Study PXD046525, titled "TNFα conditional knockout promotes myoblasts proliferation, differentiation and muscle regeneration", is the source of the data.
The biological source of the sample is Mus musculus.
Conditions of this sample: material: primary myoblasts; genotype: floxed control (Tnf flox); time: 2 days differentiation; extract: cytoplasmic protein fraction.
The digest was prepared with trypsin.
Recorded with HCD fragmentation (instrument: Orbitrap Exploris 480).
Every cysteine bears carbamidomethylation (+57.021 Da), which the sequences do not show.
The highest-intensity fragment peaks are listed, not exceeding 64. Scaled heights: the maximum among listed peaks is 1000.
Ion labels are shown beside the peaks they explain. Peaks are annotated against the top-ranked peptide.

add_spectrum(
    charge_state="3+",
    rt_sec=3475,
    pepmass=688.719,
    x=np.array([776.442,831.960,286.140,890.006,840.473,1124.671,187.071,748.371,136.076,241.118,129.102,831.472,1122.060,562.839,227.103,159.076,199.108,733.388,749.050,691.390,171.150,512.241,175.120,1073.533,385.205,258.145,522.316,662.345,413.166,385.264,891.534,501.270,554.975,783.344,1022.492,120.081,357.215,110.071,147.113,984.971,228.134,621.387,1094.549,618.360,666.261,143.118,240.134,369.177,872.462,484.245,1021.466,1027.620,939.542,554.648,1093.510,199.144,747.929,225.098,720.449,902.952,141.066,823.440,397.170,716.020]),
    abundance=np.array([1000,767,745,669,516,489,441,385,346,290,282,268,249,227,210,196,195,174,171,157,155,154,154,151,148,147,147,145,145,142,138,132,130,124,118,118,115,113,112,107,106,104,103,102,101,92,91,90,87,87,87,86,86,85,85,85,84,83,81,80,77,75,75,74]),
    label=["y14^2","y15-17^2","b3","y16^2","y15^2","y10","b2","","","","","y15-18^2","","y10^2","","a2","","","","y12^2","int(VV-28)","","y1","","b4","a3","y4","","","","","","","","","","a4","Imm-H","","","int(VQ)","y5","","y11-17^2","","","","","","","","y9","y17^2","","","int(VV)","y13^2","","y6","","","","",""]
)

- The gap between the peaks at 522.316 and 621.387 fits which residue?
  The gap equals 99.071 and corresponds to valine (V), which has a residue mass of 99.068.

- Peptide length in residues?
  Its length is 19 residues.

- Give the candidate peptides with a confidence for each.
  N[+0.9840]AVVQGLEQPHGLVVHPLR
Match probability: 98%
Runners-up: none in contention

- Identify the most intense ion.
  Ion y14^2 is the peak at m/z 776.442: the last 14 residues (GLEQPHGLVVHPLR), charge 2+.

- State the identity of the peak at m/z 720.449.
  The annotation at m/z 720.449 is y6, which stands for the last 6 residues (VVHPLR), charge 1+.

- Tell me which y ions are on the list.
  y1, y4, y5, y6, y9, y10, y12, y13, y14, y15, y16 and y17.

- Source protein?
  Prolow-density lipoprotein receptor-related protein 1 (Lrp1, Q91ZX7), residues 1696 to 1714.